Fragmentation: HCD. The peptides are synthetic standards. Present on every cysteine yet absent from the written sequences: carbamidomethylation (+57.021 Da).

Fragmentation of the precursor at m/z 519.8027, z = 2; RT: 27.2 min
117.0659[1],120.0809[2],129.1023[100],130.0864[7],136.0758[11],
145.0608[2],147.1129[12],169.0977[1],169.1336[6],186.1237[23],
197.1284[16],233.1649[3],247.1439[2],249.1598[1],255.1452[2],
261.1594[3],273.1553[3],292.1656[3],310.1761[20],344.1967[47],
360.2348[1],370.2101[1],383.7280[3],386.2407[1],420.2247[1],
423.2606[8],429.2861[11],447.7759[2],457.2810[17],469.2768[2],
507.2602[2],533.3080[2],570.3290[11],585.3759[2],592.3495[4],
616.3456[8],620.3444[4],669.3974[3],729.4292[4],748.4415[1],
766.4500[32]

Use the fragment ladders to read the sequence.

Neutral precursor mass: 1037.591 Da, from m/z 519.8027 at charge 2+.

y series from the C-terminal end, starting value H2O + H+ (19.018):
y1 147.1129: +128.0951 = K
y2 310.1761: +163.0632 = Y
y3 423.2606: +113.0845 = L/I
y4 570.3290: +147.0684 = F
y5 669.3974: +99.0684 = V
y6 766.4500: +97.0526 = P
What remains between the final y ion and the whole peptide (MH+)? 272.15 = an unread stretch

b series, read from the N-terminus, beginning at a proton (1.007):
b2 145.0608: +144.0535 = a mass that would fit G + S
b3 273.1553: +128.0945 = K
b4 370.2101: +97.0548 = P
b5 469.2768: +99.0667 = V
b6 616.3456: +147.0688 = F
b7 729.4292: +113.0836 = L/I
Step from the last b ion to MH+ less water: 291.16 = a mass that would fit K + Y

From these steps alone: {144.0535}KPVFLYK. I and L are not distinguished.

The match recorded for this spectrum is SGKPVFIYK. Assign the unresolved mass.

Gap 144.0535 -> SG (144.053)
Calculated mass 1037.591 Da; observed 1037.591 Da.

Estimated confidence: 0.99
Fragment matches: 117.0659 a2, 120.0809 imm(F), 129.1023 y1-18, 130.0864 y1-17, 136.0758 imm(Y), 145.0608 b2, 147.1129 y1, 255.1452 b3-18, 273.1553 b3, 292.1656 y2-18, 310.1761 y2, 344.1967 internal PVF, 370.2101 b4, 383.7280 y6^2, 423.2606 y3, 447.7759 y7^2, 457.2810 internal PVFI, 469.2768 b5, 570.3290 y4, 616.3456 b6, 620.3444 internal PVFIY, 669.3974 y5, 729.4292 b7, 766.4500 y6